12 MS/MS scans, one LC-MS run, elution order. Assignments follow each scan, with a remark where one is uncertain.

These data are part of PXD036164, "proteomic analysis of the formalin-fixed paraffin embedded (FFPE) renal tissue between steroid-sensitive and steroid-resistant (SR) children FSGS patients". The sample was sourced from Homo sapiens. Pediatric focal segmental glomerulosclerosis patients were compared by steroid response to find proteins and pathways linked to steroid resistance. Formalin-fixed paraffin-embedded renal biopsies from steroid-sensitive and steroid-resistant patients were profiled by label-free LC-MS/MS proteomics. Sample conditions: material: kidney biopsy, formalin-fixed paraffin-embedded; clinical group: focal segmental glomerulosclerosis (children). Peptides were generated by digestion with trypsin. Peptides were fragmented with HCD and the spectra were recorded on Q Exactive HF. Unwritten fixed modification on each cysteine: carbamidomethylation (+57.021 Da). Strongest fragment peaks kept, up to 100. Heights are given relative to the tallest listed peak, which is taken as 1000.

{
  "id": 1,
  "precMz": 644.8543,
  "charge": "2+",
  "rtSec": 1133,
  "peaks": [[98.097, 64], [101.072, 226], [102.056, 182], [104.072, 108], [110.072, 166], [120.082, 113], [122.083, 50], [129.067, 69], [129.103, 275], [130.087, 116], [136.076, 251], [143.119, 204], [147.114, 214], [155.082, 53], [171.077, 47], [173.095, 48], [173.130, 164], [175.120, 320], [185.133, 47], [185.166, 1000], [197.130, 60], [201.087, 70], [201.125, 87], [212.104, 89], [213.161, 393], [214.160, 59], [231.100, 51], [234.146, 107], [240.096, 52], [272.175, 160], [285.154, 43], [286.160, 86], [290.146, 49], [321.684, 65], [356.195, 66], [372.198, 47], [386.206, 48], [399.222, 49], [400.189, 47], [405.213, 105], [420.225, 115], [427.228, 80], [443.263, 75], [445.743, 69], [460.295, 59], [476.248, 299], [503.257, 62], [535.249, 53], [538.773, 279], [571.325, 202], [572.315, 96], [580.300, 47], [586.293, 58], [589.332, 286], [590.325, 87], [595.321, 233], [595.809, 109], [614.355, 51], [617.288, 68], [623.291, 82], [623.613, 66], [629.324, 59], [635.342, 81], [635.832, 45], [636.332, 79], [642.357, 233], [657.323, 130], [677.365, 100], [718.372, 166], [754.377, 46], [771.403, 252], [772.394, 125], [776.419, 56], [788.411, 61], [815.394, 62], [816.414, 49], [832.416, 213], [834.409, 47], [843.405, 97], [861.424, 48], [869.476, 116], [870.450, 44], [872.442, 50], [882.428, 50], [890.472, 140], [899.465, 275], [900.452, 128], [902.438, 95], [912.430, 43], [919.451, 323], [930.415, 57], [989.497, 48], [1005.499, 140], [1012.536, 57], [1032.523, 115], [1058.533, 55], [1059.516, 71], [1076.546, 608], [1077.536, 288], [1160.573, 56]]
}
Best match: VIADNVK[Methyl]DWSK
Confidence: high, 85%
Annotated peaks:
mz,ion
129.103,y1-H2O+
130.087,y1-NH3+
147.114,y1+
185.166,a2+
213.161,b2+
234.146,y2+
399.222,b4+
420.225,y3+
445.743,y7++
503.257,y8++
535.249,y4+
538.773,y9++
595.321,y10++
636.332,p-NH3++
677.365,y5+
869.476,b8+
890.472,y7+
1005.499,y8+
1058.533,y9-H2O+
1059.516,y9-NH3+
1076.546,y9+

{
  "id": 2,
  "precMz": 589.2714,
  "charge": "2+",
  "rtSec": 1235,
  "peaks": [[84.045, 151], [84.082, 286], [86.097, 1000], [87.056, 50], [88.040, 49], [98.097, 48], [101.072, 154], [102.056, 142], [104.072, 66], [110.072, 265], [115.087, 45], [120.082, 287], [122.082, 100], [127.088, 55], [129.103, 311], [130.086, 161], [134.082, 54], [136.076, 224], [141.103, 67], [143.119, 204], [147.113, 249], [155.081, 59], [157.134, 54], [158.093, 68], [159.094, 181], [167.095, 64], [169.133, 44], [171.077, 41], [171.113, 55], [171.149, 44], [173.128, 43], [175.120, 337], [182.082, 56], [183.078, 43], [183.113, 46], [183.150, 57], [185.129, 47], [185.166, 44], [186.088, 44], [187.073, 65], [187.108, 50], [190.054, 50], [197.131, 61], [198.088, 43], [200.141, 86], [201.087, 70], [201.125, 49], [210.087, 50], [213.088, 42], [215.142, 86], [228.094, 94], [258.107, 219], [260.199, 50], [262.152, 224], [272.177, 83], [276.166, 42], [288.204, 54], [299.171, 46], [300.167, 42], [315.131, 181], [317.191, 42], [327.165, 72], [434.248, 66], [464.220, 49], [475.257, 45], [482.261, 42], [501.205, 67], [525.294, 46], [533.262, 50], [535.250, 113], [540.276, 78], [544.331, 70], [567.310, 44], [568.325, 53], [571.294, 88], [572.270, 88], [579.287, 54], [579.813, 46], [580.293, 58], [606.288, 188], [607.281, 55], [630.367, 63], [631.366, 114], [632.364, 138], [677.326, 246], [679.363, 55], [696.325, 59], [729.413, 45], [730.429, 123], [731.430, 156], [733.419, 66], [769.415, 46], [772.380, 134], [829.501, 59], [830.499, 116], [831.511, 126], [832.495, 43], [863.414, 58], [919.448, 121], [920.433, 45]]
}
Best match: [Formyl]-TAGGWAAASDSR
Confidence: high, 90%
Annotated peaks:
mz,ion
88.040,immonium D
102.056,a1+
158.093,y1-NH3+
159.094,immonium W
175.120,y1+
183.078,b2-H2O+
186.088,internal AGG
201.087,b2+
258.107,b3+
262.152,y2+
315.131,b4+
501.205,b5+
535.250,y5+
606.288,y6+
677.326,y7+
863.414,y8+
920.433,y9+

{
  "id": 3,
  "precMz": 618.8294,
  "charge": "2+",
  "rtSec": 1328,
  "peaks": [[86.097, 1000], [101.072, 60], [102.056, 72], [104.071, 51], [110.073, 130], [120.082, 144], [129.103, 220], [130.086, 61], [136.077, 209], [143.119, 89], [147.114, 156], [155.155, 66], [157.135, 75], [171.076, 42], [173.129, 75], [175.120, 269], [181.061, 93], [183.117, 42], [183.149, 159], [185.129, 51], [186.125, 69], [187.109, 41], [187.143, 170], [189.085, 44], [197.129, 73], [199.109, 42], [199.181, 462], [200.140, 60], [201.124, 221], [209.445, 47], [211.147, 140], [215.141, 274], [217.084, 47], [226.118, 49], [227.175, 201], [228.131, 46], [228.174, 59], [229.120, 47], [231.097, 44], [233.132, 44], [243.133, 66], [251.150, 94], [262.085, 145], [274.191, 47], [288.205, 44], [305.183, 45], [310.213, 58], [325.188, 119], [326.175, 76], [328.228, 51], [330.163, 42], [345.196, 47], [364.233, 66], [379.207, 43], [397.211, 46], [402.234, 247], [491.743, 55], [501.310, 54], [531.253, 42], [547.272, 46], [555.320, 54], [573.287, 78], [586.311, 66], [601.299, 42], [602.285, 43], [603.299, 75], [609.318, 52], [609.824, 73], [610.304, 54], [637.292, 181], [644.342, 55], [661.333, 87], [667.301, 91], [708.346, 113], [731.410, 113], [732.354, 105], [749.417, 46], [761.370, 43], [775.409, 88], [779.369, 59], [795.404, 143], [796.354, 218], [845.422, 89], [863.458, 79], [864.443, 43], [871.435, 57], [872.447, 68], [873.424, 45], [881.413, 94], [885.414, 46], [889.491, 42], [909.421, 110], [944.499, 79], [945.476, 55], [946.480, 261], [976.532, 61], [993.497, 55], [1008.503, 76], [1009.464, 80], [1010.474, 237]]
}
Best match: LITLEEE[Methyl]M[Oxidation]TK
Confidence: very low, 35%
Close rivals: LITLEE[Methyl]EM[Oxidation]TK [very low, 35%]
These differ only in where the modification sits.
Annotated peaks, assuming the first:
mz,ion
86.097,immonium L/I
102.056,immonium E
129.103,y1-H2O+
130.086,y1-NH3+
147.114,y1+
199.181,a2+
227.175,b2+
310.213,b3-H2O+
328.228,b3+
603.299,y5-CH4SO+
609.824,p-H2O++
610.304,p-NH3++
667.301,y5+
796.354,y6+
909.421,y7+
946.480,y8-CH4SO+
1010.474,y8+

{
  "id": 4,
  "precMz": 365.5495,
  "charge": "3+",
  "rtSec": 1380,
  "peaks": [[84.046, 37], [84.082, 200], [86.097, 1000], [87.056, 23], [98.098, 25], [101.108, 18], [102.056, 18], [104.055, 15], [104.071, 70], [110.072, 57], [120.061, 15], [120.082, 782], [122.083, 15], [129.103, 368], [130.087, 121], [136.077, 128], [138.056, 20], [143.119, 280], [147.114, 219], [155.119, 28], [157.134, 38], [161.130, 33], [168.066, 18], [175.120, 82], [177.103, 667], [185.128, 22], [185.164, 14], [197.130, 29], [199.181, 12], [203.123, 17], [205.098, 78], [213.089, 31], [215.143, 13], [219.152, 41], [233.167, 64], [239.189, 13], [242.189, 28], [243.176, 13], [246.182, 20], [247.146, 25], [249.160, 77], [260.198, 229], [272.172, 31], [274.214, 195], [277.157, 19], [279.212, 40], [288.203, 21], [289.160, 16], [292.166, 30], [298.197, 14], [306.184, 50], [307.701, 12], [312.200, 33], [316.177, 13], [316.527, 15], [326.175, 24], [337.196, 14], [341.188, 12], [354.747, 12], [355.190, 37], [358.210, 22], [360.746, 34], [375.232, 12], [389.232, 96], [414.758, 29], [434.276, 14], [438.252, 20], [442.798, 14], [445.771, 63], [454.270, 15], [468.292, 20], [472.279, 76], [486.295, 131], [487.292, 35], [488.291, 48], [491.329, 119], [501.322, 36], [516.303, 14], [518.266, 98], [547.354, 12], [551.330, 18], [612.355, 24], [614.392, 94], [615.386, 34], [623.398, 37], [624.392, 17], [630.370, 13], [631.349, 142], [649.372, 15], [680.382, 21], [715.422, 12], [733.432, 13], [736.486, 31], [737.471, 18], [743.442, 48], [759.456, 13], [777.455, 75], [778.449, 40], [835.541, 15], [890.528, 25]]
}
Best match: unidentified

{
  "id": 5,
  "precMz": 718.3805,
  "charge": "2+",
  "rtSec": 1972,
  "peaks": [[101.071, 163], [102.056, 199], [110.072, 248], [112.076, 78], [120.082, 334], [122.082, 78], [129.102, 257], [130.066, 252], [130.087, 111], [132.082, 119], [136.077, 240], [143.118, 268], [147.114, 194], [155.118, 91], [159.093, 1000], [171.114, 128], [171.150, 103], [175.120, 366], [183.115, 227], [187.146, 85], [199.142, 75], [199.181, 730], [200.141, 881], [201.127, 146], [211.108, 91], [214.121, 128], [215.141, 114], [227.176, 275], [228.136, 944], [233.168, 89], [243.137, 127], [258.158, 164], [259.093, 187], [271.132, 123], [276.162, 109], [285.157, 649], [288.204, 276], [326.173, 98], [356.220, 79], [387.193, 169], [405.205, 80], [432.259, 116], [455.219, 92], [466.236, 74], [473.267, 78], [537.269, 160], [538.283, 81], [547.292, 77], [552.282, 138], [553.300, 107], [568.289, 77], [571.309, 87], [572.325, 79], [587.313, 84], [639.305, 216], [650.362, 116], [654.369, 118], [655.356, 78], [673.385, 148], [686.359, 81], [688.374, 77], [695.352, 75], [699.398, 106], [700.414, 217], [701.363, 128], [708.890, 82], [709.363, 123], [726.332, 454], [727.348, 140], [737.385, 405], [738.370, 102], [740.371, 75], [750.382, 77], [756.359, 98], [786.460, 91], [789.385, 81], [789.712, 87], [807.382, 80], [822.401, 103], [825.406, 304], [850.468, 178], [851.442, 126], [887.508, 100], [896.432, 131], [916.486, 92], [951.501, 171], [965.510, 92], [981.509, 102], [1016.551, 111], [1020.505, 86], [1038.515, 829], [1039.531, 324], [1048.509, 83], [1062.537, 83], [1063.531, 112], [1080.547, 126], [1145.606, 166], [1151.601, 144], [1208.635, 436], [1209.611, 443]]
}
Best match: NLGIGK[Formyl]VSSFEEK
Confidence: high, 90%
Annotated peaks:
mz,ion
102.056,immonium E
120.082,immonium F
129.102,y1-H2O+
130.087,y1-NH3+
147.114,y1+
200.141,a2+
211.108,b2-NH3+
228.136,b2+
276.162,y2+
285.157,b3+
387.193,y3-H2O+
405.205,y3+
639.305,y5+
726.332,y6+
825.406,y7+
981.509,y8+
1020.505,y9-H2O+
1038.515,y9+
1151.601,y10+
1208.635,y11+

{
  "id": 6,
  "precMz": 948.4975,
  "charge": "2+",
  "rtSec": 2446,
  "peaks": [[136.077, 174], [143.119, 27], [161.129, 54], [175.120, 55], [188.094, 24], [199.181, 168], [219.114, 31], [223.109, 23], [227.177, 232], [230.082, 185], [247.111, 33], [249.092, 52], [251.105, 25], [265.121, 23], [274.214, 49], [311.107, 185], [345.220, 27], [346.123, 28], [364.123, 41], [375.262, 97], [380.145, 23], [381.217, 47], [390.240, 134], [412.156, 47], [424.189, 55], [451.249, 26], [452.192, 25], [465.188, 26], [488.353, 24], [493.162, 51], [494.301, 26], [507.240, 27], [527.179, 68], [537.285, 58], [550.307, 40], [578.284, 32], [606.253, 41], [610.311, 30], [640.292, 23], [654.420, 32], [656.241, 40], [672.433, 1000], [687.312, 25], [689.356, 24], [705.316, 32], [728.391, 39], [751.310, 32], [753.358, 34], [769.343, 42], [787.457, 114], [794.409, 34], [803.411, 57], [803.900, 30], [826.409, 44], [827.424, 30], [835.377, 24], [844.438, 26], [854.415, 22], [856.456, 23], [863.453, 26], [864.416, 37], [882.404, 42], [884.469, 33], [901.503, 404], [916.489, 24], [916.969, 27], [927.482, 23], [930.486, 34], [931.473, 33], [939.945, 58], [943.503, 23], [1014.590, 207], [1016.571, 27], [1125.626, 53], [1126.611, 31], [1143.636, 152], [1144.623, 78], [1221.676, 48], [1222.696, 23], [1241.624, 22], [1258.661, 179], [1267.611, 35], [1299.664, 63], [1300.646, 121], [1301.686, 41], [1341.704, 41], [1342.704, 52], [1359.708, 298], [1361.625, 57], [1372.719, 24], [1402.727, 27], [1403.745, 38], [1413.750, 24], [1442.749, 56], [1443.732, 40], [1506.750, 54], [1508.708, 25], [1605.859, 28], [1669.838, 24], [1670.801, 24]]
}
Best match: unknown

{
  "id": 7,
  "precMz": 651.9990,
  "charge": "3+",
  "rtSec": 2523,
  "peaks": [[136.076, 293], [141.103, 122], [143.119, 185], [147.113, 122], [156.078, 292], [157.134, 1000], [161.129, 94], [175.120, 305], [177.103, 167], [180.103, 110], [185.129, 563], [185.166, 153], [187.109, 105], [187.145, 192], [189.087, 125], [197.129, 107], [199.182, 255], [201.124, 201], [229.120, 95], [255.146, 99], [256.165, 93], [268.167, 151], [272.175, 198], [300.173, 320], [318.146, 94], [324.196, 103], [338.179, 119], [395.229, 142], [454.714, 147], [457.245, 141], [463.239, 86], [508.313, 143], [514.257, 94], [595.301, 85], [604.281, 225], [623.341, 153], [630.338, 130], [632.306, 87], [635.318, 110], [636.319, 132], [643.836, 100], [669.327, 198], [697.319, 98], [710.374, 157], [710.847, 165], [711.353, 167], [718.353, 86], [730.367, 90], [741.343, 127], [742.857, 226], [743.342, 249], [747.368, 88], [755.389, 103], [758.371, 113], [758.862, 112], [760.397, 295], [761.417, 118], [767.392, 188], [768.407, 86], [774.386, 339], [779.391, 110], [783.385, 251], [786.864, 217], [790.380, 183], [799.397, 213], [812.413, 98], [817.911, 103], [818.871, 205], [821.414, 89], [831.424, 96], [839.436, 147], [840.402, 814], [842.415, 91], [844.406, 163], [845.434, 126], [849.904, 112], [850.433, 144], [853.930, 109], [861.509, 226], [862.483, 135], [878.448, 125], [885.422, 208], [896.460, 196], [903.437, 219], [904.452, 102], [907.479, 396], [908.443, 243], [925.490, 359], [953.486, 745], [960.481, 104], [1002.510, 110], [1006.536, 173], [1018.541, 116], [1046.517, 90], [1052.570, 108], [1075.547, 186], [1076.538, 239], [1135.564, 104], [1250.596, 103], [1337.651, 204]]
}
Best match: no confident match

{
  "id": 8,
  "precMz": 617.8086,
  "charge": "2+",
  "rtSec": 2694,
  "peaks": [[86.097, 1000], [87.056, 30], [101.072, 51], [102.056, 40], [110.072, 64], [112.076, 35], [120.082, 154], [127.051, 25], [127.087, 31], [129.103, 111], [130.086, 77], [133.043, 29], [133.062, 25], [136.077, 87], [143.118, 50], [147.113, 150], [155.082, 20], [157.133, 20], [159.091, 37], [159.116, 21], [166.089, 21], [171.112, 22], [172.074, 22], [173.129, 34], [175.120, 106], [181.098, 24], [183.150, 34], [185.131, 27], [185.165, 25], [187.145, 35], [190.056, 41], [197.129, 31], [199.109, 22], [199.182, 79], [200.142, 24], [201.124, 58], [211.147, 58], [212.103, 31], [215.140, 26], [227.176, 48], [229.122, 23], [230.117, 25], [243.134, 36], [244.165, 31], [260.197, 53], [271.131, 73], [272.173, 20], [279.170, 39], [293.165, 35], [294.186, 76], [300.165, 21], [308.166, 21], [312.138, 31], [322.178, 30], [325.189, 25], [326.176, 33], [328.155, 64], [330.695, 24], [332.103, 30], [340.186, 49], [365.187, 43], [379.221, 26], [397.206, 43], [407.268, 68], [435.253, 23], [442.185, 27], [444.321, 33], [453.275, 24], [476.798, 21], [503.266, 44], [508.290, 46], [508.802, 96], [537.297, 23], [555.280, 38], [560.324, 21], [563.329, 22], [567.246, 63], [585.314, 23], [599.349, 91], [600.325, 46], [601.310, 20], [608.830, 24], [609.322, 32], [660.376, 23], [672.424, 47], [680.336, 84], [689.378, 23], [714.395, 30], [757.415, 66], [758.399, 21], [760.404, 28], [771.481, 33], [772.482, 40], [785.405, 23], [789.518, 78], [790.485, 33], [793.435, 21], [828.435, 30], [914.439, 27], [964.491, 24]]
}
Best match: [Formyl]-EIGNIISDAM[Oxidation]K
Confidence: high, 90%
Annotated peaks:
mz,ion
86.097,immonium L/I
87.056,immonium N
102.056,immonium E
129.103,y1-H2O+
130.086,y1-NH3+
147.113,y1+
243.134,a2+
271.131,b2+
328.155,b3+
365.187,y3+
397.206,y7++
442.185,b4+
555.280,b5+
567.246,y5+
680.336,y6+
964.491,y9+

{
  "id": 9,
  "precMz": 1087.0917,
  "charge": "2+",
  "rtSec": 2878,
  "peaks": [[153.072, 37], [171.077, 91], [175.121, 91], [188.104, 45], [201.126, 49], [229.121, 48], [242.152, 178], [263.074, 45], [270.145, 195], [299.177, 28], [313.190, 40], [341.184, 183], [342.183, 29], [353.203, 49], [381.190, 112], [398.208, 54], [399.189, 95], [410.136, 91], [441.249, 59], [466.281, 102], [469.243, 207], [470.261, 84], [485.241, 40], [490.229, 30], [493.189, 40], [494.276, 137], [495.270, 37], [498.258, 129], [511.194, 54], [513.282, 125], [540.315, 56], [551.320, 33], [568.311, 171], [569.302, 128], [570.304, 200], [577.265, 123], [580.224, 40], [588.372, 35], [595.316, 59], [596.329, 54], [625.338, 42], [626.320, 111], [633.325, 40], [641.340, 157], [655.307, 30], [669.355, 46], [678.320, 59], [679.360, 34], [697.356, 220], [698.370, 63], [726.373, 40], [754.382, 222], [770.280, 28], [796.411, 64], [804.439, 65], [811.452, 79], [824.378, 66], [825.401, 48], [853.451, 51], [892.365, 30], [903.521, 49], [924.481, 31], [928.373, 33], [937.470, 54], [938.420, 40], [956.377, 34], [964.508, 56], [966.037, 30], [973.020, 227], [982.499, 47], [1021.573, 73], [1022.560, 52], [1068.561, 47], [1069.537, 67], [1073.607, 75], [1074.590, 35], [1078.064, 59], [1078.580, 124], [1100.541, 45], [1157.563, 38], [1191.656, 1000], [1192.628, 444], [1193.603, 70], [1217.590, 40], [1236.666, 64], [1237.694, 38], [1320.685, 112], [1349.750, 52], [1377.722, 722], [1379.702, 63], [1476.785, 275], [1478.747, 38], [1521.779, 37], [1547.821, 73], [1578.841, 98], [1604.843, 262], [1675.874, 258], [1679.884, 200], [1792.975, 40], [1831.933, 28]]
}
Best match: VGSHITGGDIYGIVSENSLIK[Methyl]
Confidence: very low, 25%
Close rivals: VGSHITGGDIYGIVSE[Methyl]NSLIK [very low, 5%]
These differ only in where the modification sits.
Annotated peaks, assuming the first:
mz,ion
381.190,b4+
466.281,a5+
469.243,b10++
494.276,b5+
588.372,y5+
595.316,b6+
804.439,y7+
824.378,b9+
903.521,y8+
937.470,b10+
1073.607,y10+
1078.064,p-H2O++
1078.580,p-NH3++
1100.541,b11+
1157.563,b12+
1236.666,y11+
1349.750,y12+
1578.841,y15+
1679.884,y16+
1792.975,y17+

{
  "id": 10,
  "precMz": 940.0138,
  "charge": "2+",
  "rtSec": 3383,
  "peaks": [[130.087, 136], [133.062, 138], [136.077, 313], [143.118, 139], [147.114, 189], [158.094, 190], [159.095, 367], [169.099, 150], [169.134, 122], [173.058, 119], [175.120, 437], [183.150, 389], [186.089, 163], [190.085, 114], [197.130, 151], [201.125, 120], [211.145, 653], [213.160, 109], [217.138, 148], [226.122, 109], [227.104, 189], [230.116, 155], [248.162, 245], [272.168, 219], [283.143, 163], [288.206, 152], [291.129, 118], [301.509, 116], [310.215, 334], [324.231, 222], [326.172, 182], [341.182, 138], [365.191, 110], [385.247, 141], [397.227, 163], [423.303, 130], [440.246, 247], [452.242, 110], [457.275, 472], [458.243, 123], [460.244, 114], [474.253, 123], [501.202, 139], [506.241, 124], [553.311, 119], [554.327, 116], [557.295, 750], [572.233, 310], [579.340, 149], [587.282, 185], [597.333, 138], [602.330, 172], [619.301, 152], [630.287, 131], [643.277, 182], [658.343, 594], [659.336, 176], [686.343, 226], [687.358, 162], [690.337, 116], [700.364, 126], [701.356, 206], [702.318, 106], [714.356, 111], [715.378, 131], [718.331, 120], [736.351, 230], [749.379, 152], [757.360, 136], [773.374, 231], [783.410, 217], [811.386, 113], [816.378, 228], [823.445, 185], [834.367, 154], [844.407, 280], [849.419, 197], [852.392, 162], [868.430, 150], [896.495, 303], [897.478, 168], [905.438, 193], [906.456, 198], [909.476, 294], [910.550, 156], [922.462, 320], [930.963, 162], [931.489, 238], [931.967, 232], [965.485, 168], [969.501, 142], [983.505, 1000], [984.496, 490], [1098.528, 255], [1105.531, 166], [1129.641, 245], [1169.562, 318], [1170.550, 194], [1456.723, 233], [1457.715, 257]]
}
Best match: no reliable match

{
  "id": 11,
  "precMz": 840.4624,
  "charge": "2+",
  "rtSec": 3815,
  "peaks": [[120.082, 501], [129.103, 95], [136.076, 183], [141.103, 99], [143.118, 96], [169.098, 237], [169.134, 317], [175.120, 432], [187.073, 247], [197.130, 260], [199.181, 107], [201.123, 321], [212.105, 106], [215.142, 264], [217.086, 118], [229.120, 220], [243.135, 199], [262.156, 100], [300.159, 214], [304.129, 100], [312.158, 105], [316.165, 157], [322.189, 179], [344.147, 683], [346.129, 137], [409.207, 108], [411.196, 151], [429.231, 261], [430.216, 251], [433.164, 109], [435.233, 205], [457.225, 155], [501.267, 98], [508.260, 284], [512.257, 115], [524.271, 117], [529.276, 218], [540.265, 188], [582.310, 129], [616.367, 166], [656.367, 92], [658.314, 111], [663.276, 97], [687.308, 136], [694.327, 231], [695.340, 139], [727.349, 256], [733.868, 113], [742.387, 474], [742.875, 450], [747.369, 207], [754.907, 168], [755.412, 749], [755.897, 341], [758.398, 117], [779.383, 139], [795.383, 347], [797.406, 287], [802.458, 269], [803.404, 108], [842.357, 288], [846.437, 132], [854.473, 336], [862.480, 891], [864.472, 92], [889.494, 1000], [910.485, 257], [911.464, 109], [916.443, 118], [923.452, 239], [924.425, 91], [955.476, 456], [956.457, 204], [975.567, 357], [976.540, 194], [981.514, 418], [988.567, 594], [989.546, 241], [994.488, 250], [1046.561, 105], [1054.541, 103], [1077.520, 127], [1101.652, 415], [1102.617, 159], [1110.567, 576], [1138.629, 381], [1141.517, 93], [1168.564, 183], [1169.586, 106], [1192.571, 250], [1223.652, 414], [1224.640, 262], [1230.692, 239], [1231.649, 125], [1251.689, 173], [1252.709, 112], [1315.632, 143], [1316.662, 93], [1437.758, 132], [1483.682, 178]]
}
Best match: EIGELYLPK[Formyl]FSISR
Confidence: high, 90%
Annotated peaks:
mz,ion
120.082,immonium F
136.076,immonium Y
175.120,y1+
215.142,a2+
243.135,b2+
262.156,y2+
300.159,b3+
524.271,b5-H2O+
862.480,y7+
975.567,y8+
1054.541,b9-NH3+
1138.629,y9+
1251.689,y10+
1437.758,y12+

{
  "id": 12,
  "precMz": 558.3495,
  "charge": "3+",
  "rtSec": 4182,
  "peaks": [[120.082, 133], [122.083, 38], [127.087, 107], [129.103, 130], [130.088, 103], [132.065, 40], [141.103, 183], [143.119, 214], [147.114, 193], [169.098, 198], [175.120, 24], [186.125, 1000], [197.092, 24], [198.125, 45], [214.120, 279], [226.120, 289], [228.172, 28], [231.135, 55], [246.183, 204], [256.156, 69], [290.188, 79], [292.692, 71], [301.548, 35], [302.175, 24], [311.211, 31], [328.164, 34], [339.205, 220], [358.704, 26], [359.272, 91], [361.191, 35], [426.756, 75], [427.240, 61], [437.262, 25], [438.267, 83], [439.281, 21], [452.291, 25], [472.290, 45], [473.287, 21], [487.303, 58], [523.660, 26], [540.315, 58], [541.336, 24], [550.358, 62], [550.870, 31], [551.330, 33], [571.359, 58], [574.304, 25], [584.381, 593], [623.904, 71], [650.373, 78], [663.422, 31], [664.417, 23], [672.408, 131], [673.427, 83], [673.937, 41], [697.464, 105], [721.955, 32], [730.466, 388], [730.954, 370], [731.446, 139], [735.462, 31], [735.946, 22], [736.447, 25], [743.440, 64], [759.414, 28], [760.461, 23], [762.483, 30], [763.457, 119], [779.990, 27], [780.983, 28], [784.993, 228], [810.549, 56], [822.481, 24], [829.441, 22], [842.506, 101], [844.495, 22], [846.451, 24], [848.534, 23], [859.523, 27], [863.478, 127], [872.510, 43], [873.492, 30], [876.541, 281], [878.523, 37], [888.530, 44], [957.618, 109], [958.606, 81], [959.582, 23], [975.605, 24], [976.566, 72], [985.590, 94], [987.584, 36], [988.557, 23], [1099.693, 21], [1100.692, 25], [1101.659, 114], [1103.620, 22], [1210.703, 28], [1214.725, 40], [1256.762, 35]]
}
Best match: NVNVFK[Methyl]FIIPQIVK
Confidence: high, 90%
Annotated peaks:
mz,ion
120.082,immonium F
129.103,y1-H2O+
130.088,y1-NH3+
147.114,y1+
186.125,a2+
197.092,b2-NH3+
198.125,internal PQ-CO
214.120,b2+
226.120,internal PQ
228.172,y2-H2O+
246.183,y2+
290.188,internal FK[Methyl]
292.692,y5++
328.164,b3+
339.205,internal IPQ
358.704,b6++
359.272,y3+
361.191,internal NVF
452.291,internal IIPQ
574.304,b5+
584.381,y5+
623.904,y10++
697.464,y6+
721.955,y12-NH3++
730.466,y12++
779.990,y13++
810.549,y7+
846.451,b7-NH3+
863.478,b7+
957.618,y8+
976.566,b8+